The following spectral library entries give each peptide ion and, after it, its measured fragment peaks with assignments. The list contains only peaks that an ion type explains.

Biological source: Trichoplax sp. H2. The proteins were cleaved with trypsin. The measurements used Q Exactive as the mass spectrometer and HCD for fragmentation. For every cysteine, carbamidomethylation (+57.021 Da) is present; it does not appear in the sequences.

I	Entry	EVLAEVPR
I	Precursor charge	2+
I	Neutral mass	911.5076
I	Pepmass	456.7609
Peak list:
(70.066,23) imm P
(72.081,77) imm V
(84.045,14) imm E-H2O
(86.097,100) imm L/I
(102.055,10) a1
(157.133,10) LA-CO internal
(175.119,12) y1
(185.129,7) LA internal
(201.123,30) a2
(211.107,4) b2-H2O
(229.117,10) b2
(255.144,4) y2-NH3
(272.171,10) y2
(324.192,4) b3-H2O
(371.241,15) y3
(500.283,16) y4
(571.322,19) y5
(684.400,10) y6
$$$$
Confidence in the match: secure

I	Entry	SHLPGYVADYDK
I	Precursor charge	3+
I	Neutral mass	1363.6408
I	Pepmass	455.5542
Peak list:
(70.066,16) imm P
(72.081,81) imm V
(74.061,6) y1²⁺
(84.081,19) imm K-NH3
(86.097,100) imm L/I
(88.040,3) imm D
(110.071,7) imm H
(129.102,26) y1-H2O
(130.086,9) y1-NH3
(136.076,83) imm Y
(147.113,18) y1
(187.071,3) AD internal
(225.098,14) b2
(262.139,9) y2
(279.097,4) DY internal
(338.182,17) b3
(425.202,8) y3
(492.256,3) b5
(540.231,4) y4
(611.267,10) y5
(655.317,6) b6
$$$$
Confidence in the match: secure

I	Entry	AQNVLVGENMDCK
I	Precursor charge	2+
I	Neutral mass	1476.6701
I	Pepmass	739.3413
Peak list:
(129.102,13) y1-H2O
(147.113,9) y1
(183.076,37) b2-NH3
(186.123,30) NV-CO internal
(187.071,17) GE internal
(200.103,100) b2
(214.118,21) NV internal
(307.143,54) y2
(314.146,71) b3
(327.204,25) NVL internal
(385.219,35) a4
(413.214,39) b4
(422.169,15) y3
(667.256,16) y5
(853.318,90) y7
(952.382,57) y8
(1065.471,68) y9
(1164.528,8) y10
$$$$
Confidence in the match: secure

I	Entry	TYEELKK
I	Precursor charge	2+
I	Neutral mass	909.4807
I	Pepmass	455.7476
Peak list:
(74.061,27) a1
(84.045,8) imm E-H2O
(84.081,16) imm K-NH3
(86.097,17) imm L/I
(102.055,3) imm E
(129.102,37) y1-H2O
(130.086,8) y1-NH3
(136.076,17) imm Y
(147.113,13) y1
(237.123,100) a2
(242.186,7) LK internal
(247.107,2) b2-H2O
(257.197,1) y2-H2O
(259.092,4) EE internal
(265.118,15) b2
(275.208,7) y2
(293.113,2) YE internal
(372.178,4) EEL internal
(388.292,6) y3
(405.224,8) y6²⁺
(446.743,3) p-H2O²⁺
(499.323,2) y4-H2O
(517.334,6) y4
(628.368,5) y5-H2O
(646.376,23) y5
$$$$
Confidence in the match: secure